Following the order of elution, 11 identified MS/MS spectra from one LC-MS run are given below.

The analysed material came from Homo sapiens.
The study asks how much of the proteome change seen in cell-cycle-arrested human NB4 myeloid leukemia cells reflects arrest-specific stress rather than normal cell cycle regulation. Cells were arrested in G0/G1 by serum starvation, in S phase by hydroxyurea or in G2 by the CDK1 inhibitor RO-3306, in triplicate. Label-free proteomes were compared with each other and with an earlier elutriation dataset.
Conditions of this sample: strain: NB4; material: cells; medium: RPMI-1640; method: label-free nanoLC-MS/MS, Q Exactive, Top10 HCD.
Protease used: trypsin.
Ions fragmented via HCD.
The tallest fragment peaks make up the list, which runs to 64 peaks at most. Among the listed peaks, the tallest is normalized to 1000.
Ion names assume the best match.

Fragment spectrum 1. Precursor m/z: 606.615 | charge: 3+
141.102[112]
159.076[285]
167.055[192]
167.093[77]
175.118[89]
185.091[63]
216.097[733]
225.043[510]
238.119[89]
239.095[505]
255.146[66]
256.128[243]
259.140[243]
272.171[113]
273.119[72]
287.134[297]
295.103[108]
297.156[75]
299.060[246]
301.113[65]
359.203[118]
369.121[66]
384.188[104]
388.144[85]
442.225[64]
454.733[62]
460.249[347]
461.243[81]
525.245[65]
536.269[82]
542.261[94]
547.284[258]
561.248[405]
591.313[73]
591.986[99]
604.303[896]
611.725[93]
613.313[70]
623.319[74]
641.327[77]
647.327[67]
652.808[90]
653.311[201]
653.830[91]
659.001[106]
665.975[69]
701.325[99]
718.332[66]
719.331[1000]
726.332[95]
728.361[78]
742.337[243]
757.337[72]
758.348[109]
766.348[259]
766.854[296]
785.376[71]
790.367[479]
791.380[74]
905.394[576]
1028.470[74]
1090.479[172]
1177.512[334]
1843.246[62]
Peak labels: 175.118 (y1+ +R), 272.171 (y2+ +P), 359.203 (y3+ +S), 460.249 (y4+ +T), 547.284 (y5+ +S), 604.303 (y6+ +G), 719.331 (y7+ +D), 790.367 (y8+ +A), 905.394 (y9+ +D), 1090.479 (y11+ +GQ), 1177.512 (y12+ +S), 766.348 (y16++), 159.076 (b2+ +SA), 216.097 (b3+ +G), 287.134 (b4+ +A), 384.188 (b5+ +P), 542.261 (b7+ +AS), 641.327 (b8+ +V), 728.361 (b9+ +S), 785.376 (b10+ +G), 1028.470 (b12+ +QD), 255.146 (y2-NH3+), 701.325 (y7-H2O+), 757.337 (y16-H2O++), 623.319 (b8-H2O+), 259.140 (a4+), 185.091 (int SP), 238.119 (int PAS-H2O), 256.128 (int PAS), 273.119 (int SGQ), 297.156 (int AGAP), 301.113 (int GQD), 388.144 (int SGQD), 766.854 (y16++ iso1)
Top hit: SAGAPASVSGQDADGSTSPR (99%)
PTMs: none
Calculated monoisotopic mass: 1816.8187 Da
Measured neutral mass: 1816.823 Da
Order not fixed by the main ion series: S1-A2, A6-S7

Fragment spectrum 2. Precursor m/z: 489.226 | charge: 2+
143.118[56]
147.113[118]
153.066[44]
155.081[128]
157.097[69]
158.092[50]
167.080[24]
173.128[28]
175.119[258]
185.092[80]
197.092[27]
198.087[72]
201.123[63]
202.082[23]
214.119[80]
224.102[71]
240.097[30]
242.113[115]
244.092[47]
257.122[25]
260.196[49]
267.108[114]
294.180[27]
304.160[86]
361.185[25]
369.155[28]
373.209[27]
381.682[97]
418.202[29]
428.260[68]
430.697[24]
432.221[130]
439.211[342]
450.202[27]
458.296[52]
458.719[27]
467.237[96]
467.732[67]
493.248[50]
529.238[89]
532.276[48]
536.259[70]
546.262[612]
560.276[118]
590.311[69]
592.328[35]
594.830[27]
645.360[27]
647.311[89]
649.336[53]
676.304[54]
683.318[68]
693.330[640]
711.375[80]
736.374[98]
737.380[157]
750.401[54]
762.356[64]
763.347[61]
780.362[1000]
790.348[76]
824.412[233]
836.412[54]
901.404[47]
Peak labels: 175.119 (y1+ +R), 304.160 (y2+ +E), 432.221 (y3+ +Q), 546.262 (y4+ +N), 693.330 (y5+ +F), 780.362 (y6+ +S), 439.211 (y7++ +P), 198.087 (b2+ +[Carbamyl]-GP), 158.092 (y1-NH3+), 529.238 (y4-NH3+), 676.304 (y5-NH3+), 762.356 (y6-H2O+), 381.682 (y6-H2O++), 430.697 (y7-NH3++), 267.108 (b3-H2O+), 257.122 (a3+), 157.097 (int PS-CO), 167.080 (int PS-H2O), 185.092 (int PS)
Top hit: [Carbamyl]-GPSFNQER (99%)
PTMs: carbamylation on the N-terminus
Calculated monoisotopic mass: 976.4363 Da
Measured neutral mass: 976.437 Da
Order not fixed by the main ion series: none

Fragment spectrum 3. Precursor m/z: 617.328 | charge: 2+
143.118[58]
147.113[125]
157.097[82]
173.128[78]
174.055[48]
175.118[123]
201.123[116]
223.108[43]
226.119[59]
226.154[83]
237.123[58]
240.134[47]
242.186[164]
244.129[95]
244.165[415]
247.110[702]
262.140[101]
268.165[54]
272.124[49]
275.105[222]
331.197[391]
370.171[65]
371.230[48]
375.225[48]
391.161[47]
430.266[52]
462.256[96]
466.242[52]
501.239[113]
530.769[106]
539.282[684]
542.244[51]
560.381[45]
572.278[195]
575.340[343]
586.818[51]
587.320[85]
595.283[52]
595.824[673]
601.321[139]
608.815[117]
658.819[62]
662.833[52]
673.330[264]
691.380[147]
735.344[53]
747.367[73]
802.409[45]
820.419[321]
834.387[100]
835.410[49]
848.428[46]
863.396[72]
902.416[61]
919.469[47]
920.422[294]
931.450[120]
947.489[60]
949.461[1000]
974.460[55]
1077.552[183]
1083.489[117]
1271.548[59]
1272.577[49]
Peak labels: 147.113 (y1+ +K), 244.165 (y2+ +P), 331.197 (y3+ +S), 430.266 (y4+ +V), 691.380 (y6+ +NF), 820.419 (y7+ +E), 949.461 (y8+ +E), 1077.552 (y9+ +K), 539.282 (y9++), 157.097 (b1+ +[Carbamyl]-I), 226.154 (y2-H2O+), 802.409 (y7-H2O+), 931.450 (y8-H2O+), 530.769 (y9-NH3++), 268.165 (b2-NH3+), 608.815 (prec-NH3++), 391.161 (int ENF)
Top hit: [Carbamyl]-IKEENFVSPK (99%)
PTMs: carbamylation on the N-terminus
Calculated monoisotopic mass: 1232.6401 Da
Measured neutral mass: 1232.641 Da
Order not fixed by the main ion series: N5-F6

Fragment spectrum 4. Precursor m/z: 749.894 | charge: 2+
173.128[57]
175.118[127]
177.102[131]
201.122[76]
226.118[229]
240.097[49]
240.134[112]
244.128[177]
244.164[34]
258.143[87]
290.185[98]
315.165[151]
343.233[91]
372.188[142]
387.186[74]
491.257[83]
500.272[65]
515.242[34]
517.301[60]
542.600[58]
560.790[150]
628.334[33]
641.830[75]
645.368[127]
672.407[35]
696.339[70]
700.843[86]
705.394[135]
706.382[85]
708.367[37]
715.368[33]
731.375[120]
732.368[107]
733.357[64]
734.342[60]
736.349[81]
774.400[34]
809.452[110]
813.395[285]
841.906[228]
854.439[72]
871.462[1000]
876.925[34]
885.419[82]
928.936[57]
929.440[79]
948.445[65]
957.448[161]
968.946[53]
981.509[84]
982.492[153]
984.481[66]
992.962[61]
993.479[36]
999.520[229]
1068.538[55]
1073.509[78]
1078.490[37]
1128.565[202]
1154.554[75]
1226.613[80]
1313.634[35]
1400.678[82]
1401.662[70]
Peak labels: 175.118 (y1+ +R), 517.301 (y4+ +LQT), 645.368 (y6+ +GA), 774.400 (y7+ +Q[Deamidated]), 871.462 (y8+ +P), 999.520 (y9+ +Q), 1128.565 (y10+ +E), 201.122 (b2+ +LS), 258.143 (b3+ +G), 500.272 (b5+ +LE), 628.334 (b6+ +Q), 854.439 (b8+ +PQ[Deamidated]), 982.492 (b10+ +GA), 981.509 (y9-H2O+), 491.257 (y9-H2O++), 240.134 (b3-H2O+), 708.367 (b7-NH3+), 173.128 (a2+), 387.186 (int SGLE)
Top hit: LSGLEQPQ[Deamidated]GALQTR (90%); alternatively LSGLEQPQGALQ[Deamidated]TR (5%)
Too few site-determining ions to place the modification firmly.
PTMs: deamidation on Q8
Calculated monoisotopic mass: 1497.7787 Da
Measured neutral mass: 1497.773 Da
Order not fixed by the main ion series: L1-S2, G9-A10, L11-T13

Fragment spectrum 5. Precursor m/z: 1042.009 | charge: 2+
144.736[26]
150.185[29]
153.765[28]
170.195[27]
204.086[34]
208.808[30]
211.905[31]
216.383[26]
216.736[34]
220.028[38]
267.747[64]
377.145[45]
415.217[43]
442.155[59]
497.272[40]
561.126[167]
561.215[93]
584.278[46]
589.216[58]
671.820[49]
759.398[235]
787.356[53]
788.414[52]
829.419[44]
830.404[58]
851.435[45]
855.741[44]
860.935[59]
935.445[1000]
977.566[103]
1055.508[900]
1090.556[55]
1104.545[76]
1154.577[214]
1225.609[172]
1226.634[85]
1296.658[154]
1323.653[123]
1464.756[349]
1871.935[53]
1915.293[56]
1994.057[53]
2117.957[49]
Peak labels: 829.419 (y9+), 1055.508 (y11+ +PE), 1154.577 (y12+ +V), 1225.609 (y13+ +A), 1296.658 (y14+ +A), 1464.756 (y16+ +PA), 787.356 (b8+), 851.435 (y19-H2O++)
Top hit: FSQ[Deamidated]GPTPAAAVPEGTAAEGAPR (90%)
PTMs: deamidation on Q3
Calculated monoisotopic mass: 2082.0018 Da
Measured neutral mass: 2082.003 Da
Order not fixed by the main ion series: F1-T6, P7-A8, P12-E13, G14-R22

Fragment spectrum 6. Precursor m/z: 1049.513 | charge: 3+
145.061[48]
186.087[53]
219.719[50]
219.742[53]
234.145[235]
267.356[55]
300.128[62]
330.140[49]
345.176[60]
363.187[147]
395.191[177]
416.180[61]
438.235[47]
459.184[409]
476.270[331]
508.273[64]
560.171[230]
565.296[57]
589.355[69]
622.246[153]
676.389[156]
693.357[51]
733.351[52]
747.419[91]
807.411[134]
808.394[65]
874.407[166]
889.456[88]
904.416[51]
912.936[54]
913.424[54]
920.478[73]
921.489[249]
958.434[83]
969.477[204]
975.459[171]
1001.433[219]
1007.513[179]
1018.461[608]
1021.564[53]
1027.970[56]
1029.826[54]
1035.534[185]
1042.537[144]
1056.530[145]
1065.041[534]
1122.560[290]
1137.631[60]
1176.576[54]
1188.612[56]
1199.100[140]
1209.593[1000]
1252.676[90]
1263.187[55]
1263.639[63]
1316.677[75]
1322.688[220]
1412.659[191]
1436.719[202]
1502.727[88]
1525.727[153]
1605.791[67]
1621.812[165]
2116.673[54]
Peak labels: 234.145 (y2+ +SK), 363.187 (y3+ +E), 476.270 (y4+ +L), 589.355 (y5+ +I), 676.389 (y6+ +S), 747.419 (y7+ +A), 921.489 (y9+ +SS), 1035.534 (y10+ +N), 1122.560 (y11+ +S), 1209.593 (y12+ +S), 1322.688 (y13+ +I), 1436.719 (y14+ +N), 1621.812 (y16+ +GQ), 1065.041 (y21++), 1199.100 (y24++ +PGN), 145.061 (b1+ +[Carbamyl]-T), 330.140 (b3+ +GQ), 459.184 (b4+ +E), 622.246 (b5+ +Y), 904.416 (b8+ +KPG), 1018.461 (b9+ +N), 1412.659 (b13+), 1525.727 (b14+ +I), 912.936 (b17++ +GQN), 969.477 (b18++ +I), 345.176 (y3-H2O+), 1007.513 (y20-H2O++), 1056.530 (y21-NH3++), 1001.433 (b9-NH3+), 186.087 (int GQ), 300.128 (int GQN), 395.191 (int PPAE), 508.273 (int PPAEI), 565.296 (int PPAEIG)
Top hit: [Carbamyl]-TGQEYKPGNPPAEIGQNISSNSSASILESK (99%)
PTMs: carbamylation on the N-terminus
Calculated monoisotopic mass: 3145.5164 Da
Measured neutral mass: 3145.517 Da
Order not fixed by the main ion series: G2-Q3, P7-G8, P10-E13, G15-Q16, S29-K30

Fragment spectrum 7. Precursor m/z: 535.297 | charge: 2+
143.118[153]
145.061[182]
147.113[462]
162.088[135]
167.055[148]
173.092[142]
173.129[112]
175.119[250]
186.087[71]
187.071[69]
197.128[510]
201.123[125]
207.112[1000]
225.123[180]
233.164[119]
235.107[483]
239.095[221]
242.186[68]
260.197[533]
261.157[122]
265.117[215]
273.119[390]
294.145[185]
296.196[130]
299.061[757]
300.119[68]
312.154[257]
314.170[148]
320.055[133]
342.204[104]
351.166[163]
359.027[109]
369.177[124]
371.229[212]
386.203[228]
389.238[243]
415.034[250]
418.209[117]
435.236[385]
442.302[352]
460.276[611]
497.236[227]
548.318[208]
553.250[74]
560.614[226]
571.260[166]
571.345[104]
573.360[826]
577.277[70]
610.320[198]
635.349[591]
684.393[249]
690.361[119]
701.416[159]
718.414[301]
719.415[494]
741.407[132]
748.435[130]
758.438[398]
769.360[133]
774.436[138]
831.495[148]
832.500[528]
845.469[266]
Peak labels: 147.113 (y1+ +K), 260.197 (y2+ +L), 389.238 (y3+ +E), 460.276 (y4+ +A), 573.360 (y5+ +L), 701.416 (y6+ +Q), 758.438 (y7+ +G), 845.469 (y8+ +S), 225.123 (b2+ +[Gln->pyro-Glu]-QL), 312.154 (b3+ +S), 369.177 (b4+ +G), 497.236 (b5+ +Q), 610.320 (b6+ +L), 242.186 (y2-H2O+), 371.229 (y3-H2O+), 684.393 (y6-NH3+), 342.204 (y6-H2O++), 741.407 (y7-NH3+), 207.112 (b2-H2O+), 294.145 (b3-H2O+), 351.166 (b4-H2O+), 197.128 (a2+), 145.061 (int SG), 173.129 (int LS-CO), 186.087 (int GQ), 201.123 (int LS), 273.119 (int SGQ), 314.170 (int LAE), 386.203 (int LSGQ)
Top hit: [Gln->pyro-Glu]-QLSGQLAELK (99%)
PTMs: cyclisation to pyroglutamate on the N-terminus
Calculated monoisotopic mass: 1068.5815 Da
Measured neutral mass: 1068.579 Da
Order not fixed by the main ion series: Q1-L2

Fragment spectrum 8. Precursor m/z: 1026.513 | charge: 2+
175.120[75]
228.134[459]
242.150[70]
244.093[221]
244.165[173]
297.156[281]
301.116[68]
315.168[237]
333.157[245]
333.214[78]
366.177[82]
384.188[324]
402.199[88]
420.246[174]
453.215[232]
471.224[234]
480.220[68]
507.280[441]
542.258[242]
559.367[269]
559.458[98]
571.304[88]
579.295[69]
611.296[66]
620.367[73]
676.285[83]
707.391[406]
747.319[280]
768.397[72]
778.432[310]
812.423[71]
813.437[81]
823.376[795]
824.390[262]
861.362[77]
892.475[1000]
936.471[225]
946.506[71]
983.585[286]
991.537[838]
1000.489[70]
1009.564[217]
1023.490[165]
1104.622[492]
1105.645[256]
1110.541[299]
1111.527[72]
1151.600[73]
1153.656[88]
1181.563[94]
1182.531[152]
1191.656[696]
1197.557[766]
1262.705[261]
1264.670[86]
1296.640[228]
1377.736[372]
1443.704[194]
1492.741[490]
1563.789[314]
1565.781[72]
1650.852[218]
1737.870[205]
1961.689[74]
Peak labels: 333.214 (y3+ +SVK), 420.246 (y4+ +S), 507.280 (y5+ +S), 620.367 (y6+ +I), 707.391 (y7+ +S), 778.432 (y8+ +A), 892.475 (y9+ +N), 991.537 (y10+ +V), 1104.622 (y11+ +L), 1191.656 (y12+ +S), 1262.705 (y13+ +A), 1377.736 (y14+ +D), 1492.741 (y15+ +D), 1563.789 (y16+ +A), 1737.870 (y18+ +SS), 228.134 (b2+ +[Carbamyl]-AL), 315.168 (b3+ +S), 402.199 (b4+ +S), 861.362 (b9+), 297.156 (b3-H2O+), 384.188 (b4-H2O+), 471.224 (b5-H2O+), 542.258 (b6-H2O+)
Top hit: [Carbamyl]-ALSSSADDASLVNASISSSVK (99%)
PTMs: carbamylation on the N-terminus
Calculated monoisotopic mass: 2051.0019 Da
Measured neutral mass: 2051.011 Da
Order not fixed by the main ion series: A1-L2, S19-K21

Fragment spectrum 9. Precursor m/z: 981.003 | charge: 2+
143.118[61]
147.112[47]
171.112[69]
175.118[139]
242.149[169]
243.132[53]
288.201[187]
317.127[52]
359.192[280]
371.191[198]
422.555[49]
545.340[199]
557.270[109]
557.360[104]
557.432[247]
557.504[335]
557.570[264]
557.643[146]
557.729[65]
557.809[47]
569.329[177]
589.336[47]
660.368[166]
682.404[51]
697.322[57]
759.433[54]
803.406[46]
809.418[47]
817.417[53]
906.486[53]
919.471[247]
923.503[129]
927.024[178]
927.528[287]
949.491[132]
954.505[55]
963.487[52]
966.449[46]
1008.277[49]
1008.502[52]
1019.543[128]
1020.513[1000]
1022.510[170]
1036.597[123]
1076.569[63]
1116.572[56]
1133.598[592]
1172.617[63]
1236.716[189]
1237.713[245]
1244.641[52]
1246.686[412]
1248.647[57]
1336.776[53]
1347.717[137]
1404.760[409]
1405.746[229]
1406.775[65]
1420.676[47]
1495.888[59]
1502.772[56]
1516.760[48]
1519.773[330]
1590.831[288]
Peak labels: 175.118 (y1+ +R), 288.201 (y2+ +L), 545.340 (y5+ +SGI), 660.368 (y6+ +D), 759.433 (y7+ +V), 919.471 (y8+ +C[Carbamidomethyl]), 1020.513 (y9+ +T), 1133.598 (y10+ +I), 1246.686 (y11+ +L), 1347.717 (y12+ +T), 1404.760 (y13+ +G), 1519.773 (y14+ +D), 1590.831 (y15+ +A), 171.112 (b2+ +GL), 242.149 (b3+ +A), 371.191 (b4+ +Q[Deamidated]), 1116.572 (y10-NH3+), 697.322 (b8-H2O+), 143.118 (a2+)
Top hit: GLAQ[Deamidated]ADGTLITC[Carbamidomethyl]VDSGILR (99%)
PTMs: deamidation on Q4 and carbamidomethylation on C12
Calculated monoisotopic mass: 1959.9935 Da
Measured neutral mass: 1959.991 Da
Order not fixed by the main ion series: G1-L2, S15-I17

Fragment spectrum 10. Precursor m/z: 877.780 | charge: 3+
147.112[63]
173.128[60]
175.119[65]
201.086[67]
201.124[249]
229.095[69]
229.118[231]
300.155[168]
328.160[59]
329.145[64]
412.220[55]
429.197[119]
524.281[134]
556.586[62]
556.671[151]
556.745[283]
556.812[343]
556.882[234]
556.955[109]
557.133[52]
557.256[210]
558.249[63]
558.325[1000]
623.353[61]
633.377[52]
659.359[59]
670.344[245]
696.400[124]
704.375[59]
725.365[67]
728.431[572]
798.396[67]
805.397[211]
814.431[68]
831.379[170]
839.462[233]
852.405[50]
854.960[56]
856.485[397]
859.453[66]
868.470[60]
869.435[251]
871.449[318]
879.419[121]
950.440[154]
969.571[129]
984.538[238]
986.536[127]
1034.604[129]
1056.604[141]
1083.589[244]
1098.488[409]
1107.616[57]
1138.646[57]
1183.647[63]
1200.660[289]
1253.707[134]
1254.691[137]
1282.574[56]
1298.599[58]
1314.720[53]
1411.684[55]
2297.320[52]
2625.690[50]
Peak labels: 147.112 (y1+ +K), 558.325 (y5+), 728.431 (y7+ +GL), 856.485 (y8+ +Q), 969.571 (y9+ +I), 1056.604 (y10+ +S), 1200.660 (y12+ +GS), 229.118 (b2+ +DI), 300.155 (b3+ +A), 429.197 (b4+ +Q[Deamidated]), 557.256 (b5+ +Q), 670.344 (b6+ +L), 798.396 (b7+ +Q), 869.435 (b8+ +A), 839.462 (y8-NH3+), 852.405 (b8-NH3+), 201.124 (a2+), 201.086 (int AQ[Deamidated]), 329.145 (int AQ[Deamidated]Q), 412.220 (int PTNV)
Top hit: DIAQ[Deamidated]QLQATC[Carbamidomethyl]TSLGSSIQGLPTNVK (95%)
PTMs: deamidation on Q4 and carbamidomethylation on C10
Calculated monoisotopic mass: 2630.3221 Da
Measured neutral mass: 2630.318 Da
Order not fixed by the main ion series: D1-I2, T9-L13, G14-S15, G19-L20, P21-V24

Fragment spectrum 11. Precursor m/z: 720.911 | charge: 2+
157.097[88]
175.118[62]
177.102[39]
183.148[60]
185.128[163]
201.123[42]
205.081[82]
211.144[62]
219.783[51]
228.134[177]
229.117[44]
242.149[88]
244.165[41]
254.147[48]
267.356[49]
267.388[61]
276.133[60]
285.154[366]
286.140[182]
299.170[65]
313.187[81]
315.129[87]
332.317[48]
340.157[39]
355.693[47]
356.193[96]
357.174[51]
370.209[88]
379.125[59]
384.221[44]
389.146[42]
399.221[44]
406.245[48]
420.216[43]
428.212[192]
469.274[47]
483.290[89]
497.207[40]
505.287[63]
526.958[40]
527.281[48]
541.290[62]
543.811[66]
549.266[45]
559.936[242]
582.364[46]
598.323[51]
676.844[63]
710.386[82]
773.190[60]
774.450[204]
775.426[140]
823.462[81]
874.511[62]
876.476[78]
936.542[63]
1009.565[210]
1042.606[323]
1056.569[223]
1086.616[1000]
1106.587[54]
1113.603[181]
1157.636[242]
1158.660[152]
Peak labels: 175.118 (y1+ +R), 420.216 (y4+ +SSA), 549.266 (y5+ +E), 775.426 (y7+ +LL), 876.476 (y8+ +T), 1086.616 (y10+ +PL), 543.811 (y10++), 1157.636 (y11+ +A)
Top hit: [Acetyl]-LQAPLTLLESSAR (90%)
PTMs: acetylation on the N-terminus
Calculated monoisotopic mass: 1439.7984 Da
Measured neutral mass: 1439.807 Da
Order not fixed by the main ion series: L1-Q2, P4-L5, S10-A12